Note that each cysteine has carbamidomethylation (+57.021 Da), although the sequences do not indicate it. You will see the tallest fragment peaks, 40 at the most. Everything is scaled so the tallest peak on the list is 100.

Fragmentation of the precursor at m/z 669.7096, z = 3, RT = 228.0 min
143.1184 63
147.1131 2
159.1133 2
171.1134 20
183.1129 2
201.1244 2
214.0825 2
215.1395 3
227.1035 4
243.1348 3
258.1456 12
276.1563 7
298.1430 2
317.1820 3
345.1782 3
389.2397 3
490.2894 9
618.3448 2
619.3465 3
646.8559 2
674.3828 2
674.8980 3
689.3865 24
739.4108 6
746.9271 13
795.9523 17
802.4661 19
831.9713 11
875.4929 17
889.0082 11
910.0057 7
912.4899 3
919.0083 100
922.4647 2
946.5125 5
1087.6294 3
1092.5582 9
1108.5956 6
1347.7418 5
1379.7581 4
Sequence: not identified

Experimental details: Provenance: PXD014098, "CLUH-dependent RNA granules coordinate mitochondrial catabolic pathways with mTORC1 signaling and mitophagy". Taxonomy: Mus musculus. The study asks how the mRNA-binding protein CLUH organises mitochondrial metabolism in liver cells in response to nutrients. Label-free proteomics compared primary hepatocytes from liver-specific Cluh knockout mice and wild-type littermates, under basal glucose-rich medium and after 2 h of HBSS starvation. Sample details: material: primary hepatocytes; genotype: liver-specific Cluh knockout. The proteins underwent trypsin digestion. Instrument used: Q Exactive. Fragmentation used: HCD.